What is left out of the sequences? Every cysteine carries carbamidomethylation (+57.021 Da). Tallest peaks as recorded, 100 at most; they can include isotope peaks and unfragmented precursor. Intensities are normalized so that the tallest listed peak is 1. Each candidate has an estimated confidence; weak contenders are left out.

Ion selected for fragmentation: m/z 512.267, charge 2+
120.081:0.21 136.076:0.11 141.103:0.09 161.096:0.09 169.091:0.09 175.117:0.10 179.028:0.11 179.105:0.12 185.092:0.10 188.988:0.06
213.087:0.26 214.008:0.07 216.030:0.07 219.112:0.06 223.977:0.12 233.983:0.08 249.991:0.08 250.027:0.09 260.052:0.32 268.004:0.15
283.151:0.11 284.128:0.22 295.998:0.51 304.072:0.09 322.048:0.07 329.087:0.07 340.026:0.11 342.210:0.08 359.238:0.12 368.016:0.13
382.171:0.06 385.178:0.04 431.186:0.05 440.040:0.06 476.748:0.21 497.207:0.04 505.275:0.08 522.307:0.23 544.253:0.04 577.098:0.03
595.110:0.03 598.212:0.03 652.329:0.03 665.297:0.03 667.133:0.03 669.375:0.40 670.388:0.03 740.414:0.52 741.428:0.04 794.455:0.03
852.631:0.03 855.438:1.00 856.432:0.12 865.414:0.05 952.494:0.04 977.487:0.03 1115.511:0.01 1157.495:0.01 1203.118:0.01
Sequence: APDAFYALR, confident, 99%
PTMs: none; Chemical formula: C48H70N12O13; Theoretical neutral mass: 1022.5185 Da; Intensity explained: 54%; Cleavages seen: 7 of 8; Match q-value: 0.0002; Observed mass: 1022.519 Da
Ion assignments:
y(1) 175.12
y(3) 359.24
y(4) 522.31
y(5) 669.38
y(6) 740.41
y(7) 855.44
y(8) 952.49
y(8)^2 476.75
b(3) 284.13
b(6) 665.30
y(3)-17 342.21
y(4)-17 505.28
a(2) 141.10
internal PD-28 185.09
internal PD 213.09
internal AF 219.11
internal DAFY 497.21
Imm-F 120.08
Imm-Y 136.08

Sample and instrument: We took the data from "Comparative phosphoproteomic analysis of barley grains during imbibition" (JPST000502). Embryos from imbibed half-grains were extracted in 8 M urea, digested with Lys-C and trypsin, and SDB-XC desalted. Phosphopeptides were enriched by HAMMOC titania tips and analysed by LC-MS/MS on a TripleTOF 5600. Sample details: organism: Hordeum vulgare; strain: Golden Promise; material: embryo; extract: phosphopeptide enrichment (HAMMOC, titania). Proteolysis: trypsin. The mass spectrometer was TripleTOF 5600.